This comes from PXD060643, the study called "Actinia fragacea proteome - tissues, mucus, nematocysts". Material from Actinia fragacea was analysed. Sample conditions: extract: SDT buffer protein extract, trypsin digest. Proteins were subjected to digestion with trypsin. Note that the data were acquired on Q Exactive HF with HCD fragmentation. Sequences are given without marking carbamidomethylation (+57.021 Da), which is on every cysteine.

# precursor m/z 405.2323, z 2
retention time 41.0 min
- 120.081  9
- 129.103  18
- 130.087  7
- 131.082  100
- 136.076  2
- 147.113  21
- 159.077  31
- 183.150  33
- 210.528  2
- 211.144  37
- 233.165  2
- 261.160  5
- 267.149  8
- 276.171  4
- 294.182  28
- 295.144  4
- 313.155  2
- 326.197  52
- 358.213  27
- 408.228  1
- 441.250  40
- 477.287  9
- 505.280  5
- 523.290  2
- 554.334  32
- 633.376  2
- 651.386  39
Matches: {"SAPLFFK": "99%"}
Calculated monoisotopic mass: 808.4483 Da | Explained intensity: 96% | Cleavages seen: 5 of 6 | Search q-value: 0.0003 | Protein: Hsc70-interacting protein-like isoform X1 (LOC116288312, A0A6P8H644) | Location: 157-163 | Precursor neutral mass: 808.450 Da | Order not shown by the fragments: S1-A2
Annotation:
- 120.081  9 (imm F)
- 129.103  18 (y1-H2O)
- 130.087  7 (y1-NH3)
- 131.082  100 (a2)
- 136.076  2 (?)
- 147.113  21 (y1)
- 159.077  31 (b2)
- 183.150  33 (PL-CO internal)
- 210.528  2 (?)
- 211.144  37 (PL internal)
- 233.165  2 (LF-CO internal)
- 261.160  5 (LF internal)
- 267.149  8 (FF-CO internal)
- 276.171  4 (y2-H2O)
- 294.182  28 (y2)
- 295.144  4 (FF internal)
- 313.155  2 (?)
- 326.197  52 (y5++)
- 358.213  27 (PLF internal)
- 408.228  1 (LFF internal)
- 441.250  40 (y3)
- 477.287  9 (?)
- 505.280  5 (PLFF internal)
- 523.290  2 (?)
- 554.334  32 (y4)
- 633.376  2 (?)
- 651.386  39 (y5)